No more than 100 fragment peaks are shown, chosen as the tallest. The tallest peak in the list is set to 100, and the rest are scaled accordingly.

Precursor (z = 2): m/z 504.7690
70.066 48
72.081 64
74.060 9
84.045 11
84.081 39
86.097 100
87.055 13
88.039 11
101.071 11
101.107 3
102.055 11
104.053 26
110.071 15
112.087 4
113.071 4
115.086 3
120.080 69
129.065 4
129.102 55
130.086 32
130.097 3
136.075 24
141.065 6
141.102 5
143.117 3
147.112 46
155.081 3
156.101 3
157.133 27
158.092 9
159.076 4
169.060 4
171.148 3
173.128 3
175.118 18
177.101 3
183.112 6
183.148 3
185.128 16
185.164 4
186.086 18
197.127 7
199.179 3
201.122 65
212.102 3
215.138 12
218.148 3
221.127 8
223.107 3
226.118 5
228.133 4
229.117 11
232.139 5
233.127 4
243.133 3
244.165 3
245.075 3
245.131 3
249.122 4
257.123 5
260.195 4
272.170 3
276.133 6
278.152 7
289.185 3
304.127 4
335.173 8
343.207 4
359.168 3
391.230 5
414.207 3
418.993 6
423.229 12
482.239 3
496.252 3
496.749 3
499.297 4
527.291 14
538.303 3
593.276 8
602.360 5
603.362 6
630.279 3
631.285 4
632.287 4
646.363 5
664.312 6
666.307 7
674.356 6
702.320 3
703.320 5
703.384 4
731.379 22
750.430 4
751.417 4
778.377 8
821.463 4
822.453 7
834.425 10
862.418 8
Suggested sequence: RGEALFGMK
Chance of being right: 0.99
Monoisotopic mass: 1007.5222 Da; Explained intensity: 45%; Source protein: peptidylprolyl isomerase (FKBP4, A0A671VNT5); Residues: 355-363; Measured neutral mass: 1007.523 Da; Residues the ladder does not order: R1-A4
Annotation:
- 84.045: imm. E-H2O
- 84.081: imm. K-NH3
- 86.097: imm. L/I
- 101.107: imm. K
- 102.055: imm. E
- 104.053: imm. M
- 112.087: imm. R-NH3
- 120.080: imm. F
- 129.102: y1-H2O
- 130.086: y1-NH3
- 147.112: y1
- 278.152: y2
- 335.173: y3
- 414.207: b4
- 482.239: y4
- 496.252: p-NH3++
- 496.749: p-NH3++ 13C
- 499.297: a5
- 527.291: b5
- 646.363: a6
- 674.356: b6
- 703.384: a7
- 731.379: b7
- 778.377: y7-NH3
- 834.425: a8
- 862.418: b8

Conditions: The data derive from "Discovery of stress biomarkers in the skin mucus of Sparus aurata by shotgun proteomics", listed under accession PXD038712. The analysed material came from Sparus aurata. Digestion: trypsin. Instrument for these spectra: Q Exactive.